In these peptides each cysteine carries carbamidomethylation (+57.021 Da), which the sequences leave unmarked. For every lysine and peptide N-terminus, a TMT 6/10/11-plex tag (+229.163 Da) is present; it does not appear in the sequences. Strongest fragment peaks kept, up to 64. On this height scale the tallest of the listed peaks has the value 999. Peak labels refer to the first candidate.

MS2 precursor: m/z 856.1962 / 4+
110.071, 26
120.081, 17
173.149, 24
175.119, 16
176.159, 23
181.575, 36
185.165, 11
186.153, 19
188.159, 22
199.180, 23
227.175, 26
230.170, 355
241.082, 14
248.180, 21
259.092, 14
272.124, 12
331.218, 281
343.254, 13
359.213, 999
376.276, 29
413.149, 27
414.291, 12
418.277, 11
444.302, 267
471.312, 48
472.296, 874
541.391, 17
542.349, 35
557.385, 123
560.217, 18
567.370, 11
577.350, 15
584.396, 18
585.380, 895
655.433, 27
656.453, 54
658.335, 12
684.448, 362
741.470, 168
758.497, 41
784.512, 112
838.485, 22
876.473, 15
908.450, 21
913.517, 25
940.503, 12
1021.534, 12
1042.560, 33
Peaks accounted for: 376.276 [y1] | 418.277 [y4++] | 876.473 [y12++] | 940.503 [y13++] | 343.254 [b1] | 414.291 [b2] | 542.349 [b3] | 655.433 [b4] | 913.517 [b6] | 1042.560 [b7] | 120.081 [Imm-F] | 230.170 [tag ion]
Potential peptides:
1. IAQLEEELEEEQSNMELLNDRFRK: 0.90
PTMs: only the fixed ones; Formula: C141[13C]8H243N37[15N]2O50S; Error: -1.3 ppm; Explained intensity: 11%; Backbone bonds with an ion: 10 of 23; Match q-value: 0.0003; Protein match: Myosin-10 (Myh10, Q61879); Species: Mus musculus; Neutral mass: 3420.756 Da

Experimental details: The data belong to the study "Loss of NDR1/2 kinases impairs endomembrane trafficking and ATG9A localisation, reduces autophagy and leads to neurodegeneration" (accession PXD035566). Organism of origin: Mus musculus. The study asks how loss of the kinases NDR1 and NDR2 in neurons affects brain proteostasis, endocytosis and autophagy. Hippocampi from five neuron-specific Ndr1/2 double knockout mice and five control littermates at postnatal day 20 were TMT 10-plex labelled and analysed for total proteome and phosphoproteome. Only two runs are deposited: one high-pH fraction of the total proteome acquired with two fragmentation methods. Sample conditions: strain: C57BL/6J background; material: hippocampus; time: postnatal day 20; extract: total proteome (phospho-enrichment flow-through), high-pH reversed-phase fraction; tmt mix: 5 control and 5 Ndr1/2 double knockout hippocampi; fraction: high-pH fraction 4. Enzyme: trypsin. Instrument used: Orbitrap Eclipse. Fragmentation used: HCD.